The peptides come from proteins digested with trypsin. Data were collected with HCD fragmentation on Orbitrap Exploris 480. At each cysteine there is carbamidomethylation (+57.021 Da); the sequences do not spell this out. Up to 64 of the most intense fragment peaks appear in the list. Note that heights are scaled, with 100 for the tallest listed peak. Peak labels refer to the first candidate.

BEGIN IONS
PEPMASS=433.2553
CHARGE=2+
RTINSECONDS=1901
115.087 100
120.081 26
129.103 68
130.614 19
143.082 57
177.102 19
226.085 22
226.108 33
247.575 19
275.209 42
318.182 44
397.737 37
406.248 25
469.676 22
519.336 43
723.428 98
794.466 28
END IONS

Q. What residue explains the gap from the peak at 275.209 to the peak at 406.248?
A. Between the peaks lies a gap of 131.039, matching methionine (M), for which the residue mass is 131.040.

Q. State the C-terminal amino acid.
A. Lysine (K)

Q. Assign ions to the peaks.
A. 275.21 [y2]; 406.25 [y3]; 519.34 [y4]; 723.43 [y6]; 794.47 [y7]; 397.74 [y7^2]; 143.08 [b2]; 129.10 [y1-18]; 115.09 [a2]; 318.18 [internal-GFL]; 120.08 [immonium F]

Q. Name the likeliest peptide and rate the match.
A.
1. AAGFLMKK - 0.99

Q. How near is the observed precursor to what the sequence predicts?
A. Error in ppm: +8.0 (calculated m/z 433.2518).

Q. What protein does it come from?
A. Phosphoglycerate kinase (LOC100553337, A0A803TKD0, Anolis carolinensis), residues 185 to 192 (other genes whose proteins hold it: 1).